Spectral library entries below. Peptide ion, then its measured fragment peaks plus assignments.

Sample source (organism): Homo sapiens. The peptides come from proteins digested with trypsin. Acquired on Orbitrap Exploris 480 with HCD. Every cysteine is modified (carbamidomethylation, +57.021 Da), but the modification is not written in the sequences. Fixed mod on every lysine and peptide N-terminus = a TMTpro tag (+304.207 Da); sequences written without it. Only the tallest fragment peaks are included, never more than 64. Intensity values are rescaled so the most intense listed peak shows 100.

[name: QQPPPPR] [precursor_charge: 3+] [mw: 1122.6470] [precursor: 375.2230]
M/Z        int        assignment
--------------------------------
595.324    13
593.315    15
563.330    42         y5
561.331    19         b2
544.306    7          b2-NH3
527.279    8
519.311    7
466.277    63         y4
454.245    7
453.244    7
451.320    35
450.299    23
449.251    7          y4-NH3
442.273    7
433.273    68         b1
416.247    7
414.279    6
405.278    20         a1
392.246    6
388.288    7
369.224    50         y3
366.174    6
365.677    6
359.065    10
357.067    31
352.199    18         y3-NH3
322.241    32
312.178    7
309.192    11
305.214    100        cleaved tag
301.157    10
289.002    17
288.006    6
287.006    24
282.168    6          y5^2+
272.172    15         y2
255.145    11         y2-NH3
248.193    14
236.635    9
233.642    16         y4^2+
232.140    30
230.170    19
217.140    8
212.139    7
209.630    10
207.643    24
203.143    8
195.113    11
193.119    7
185.116    6          y3^2+
181.097    13
175.119    88         y1
173.149    7
167.118    7
158.092    25         y1-NH3
156.077    7
136.075    14
136.062    13
120.081    6
120.069    9
116.071    12
115.086    14
112.087    37         imm(R-NH3)
110.071    68
//
How sure: firm, 99%

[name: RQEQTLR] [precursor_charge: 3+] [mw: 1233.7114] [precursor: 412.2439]
M/Z        int        assignment
--------------------------------
923.507    5
913.487    6
906.490    4
878.495    6
877.496    5
793.407    5
792.407    4
774.411    34         y6
765.410    5
764.413    5
757.384    10         y6-NH3
756.401    5          y6-H2O
646.352    18         y5
628.343    5          y5-H2O
611.315    5
572.348    8          b2-NH3
564.299    4
554.804    7
540.305    60
539.802    31
539.299    17
531.792    27
531.288    11
530.785    7
517.310    22         y4
516.809    4
500.283    14         y4-NH3
499.300    4          y4-H2O
494.270    5
474.265    12         b5^2+
465.261    5          b5-H2O^2+
461.316    5          b1
460.268    16
452.252    6
444.289    17
433.273    5
423.742    15         b4^2+
389.251    15         y3
359.713    7          b3^2+
345.715    5
322.242    9
305.215    10         cleaved tag
304.231    4
288.203    15         y2
286.678    5          b2-NH3^2+
271.177    10         y2-NH3
241.082    5
240.098    5
231.162    9          b1^2+
230.170    4
215.139    5          int(TL)
215.126    5
187.144    6          int(TL-CO)
175.119    100        y1
158.093    24         y1-NH3
157.109    4          y1-H2O
156.113    6
156.077    5
120.069    9
116.071    13
115.087    18
113.071    7
112.087    24         imm(R-NH3)
110.071    12
//
How sure: firm, 99%